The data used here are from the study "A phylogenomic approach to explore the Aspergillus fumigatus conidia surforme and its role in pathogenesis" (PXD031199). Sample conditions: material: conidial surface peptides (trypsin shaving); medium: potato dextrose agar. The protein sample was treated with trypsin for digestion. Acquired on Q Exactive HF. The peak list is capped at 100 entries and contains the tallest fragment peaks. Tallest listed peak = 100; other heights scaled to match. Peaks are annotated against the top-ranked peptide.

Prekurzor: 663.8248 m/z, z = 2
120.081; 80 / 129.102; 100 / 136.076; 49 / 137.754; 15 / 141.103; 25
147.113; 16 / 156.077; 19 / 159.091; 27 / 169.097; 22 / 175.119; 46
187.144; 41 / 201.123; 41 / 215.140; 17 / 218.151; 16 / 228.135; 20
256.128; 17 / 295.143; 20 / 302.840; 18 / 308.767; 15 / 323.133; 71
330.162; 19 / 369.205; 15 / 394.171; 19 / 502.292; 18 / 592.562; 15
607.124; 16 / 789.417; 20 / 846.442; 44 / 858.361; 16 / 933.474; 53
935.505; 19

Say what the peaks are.
175.119  y1 +R
502.292  y4 +EVV
789.417  y6 +TW
846.442  y7 +G
933.474  y8 +S
323.133  b3 +[-17.0265]-QNP
394.171  b4 +A
295.143  a3
256.128  internal PAS
159.091  immonium W

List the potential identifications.
- [-17.0265]-QNPASGTWEVVR	0.99

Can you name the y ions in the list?
y1, y4, y6, y7 and y8.

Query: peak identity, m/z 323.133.
m/z 323.133, ion b3, the first 3 residues (QNP), charge 1+.